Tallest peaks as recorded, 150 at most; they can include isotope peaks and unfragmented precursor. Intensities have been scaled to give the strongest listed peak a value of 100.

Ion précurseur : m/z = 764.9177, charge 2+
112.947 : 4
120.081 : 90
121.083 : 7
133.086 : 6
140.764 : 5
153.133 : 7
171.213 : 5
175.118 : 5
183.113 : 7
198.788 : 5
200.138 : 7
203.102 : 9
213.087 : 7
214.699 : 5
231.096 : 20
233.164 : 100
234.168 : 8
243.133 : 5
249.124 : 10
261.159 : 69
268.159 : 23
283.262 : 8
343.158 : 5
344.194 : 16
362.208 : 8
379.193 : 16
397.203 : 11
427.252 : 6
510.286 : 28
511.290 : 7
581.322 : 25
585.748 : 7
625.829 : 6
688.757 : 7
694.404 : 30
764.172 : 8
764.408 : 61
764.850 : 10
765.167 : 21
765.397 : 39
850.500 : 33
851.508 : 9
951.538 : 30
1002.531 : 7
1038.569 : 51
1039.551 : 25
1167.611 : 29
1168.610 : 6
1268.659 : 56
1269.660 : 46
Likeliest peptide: LFTESTGVLALEDK(+6.02), confident
Modified residues: a heavy SILAC label on K14; Elemental formula: C62[13C]6H111N15O24; Matched intensity: 76%; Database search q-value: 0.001; Observed mass: 1527.821 Da; Stretches of unproven order: L1-F2, G7-V8
Matched peaks: y1 = 153.133, y2 = 268.159, y3 = 397.203, y4 = 510.286, y5 = 581.322, y6 = 694.404, y8 = 850.500, y9 = 951.538, y10 = 1038.569, y11 = 1167.611, y12 = 1268.659, b2 = 261.159, b3 = 362.208, y3-H2O = 379.193, y12-H2O(2+) = 625.829, b3-H2O = 344.194, a2 = 233.164, TE-CO internal = 203.102, TE-H2O internal = 213.087, TE internal = 231.096, LE internal = 243.133, FT internal = 249.124, LALE internal = 427.252, imm(F) = 120.081, imm(F)+i = 121.083, a2+i = 234.168, y4+i = 511.290, y8+i = 851.508, y11+i = 1168.610, y12+i = 1269.660

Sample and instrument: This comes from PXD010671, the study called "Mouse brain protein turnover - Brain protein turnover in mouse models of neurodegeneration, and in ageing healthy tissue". The sample comes from Mus musculus. Sample details: medium: heavy lysine (13C6-lysine) diet. The sample was digested using trypsin. MS2 spectra: HCD, acquired on Q Exactive.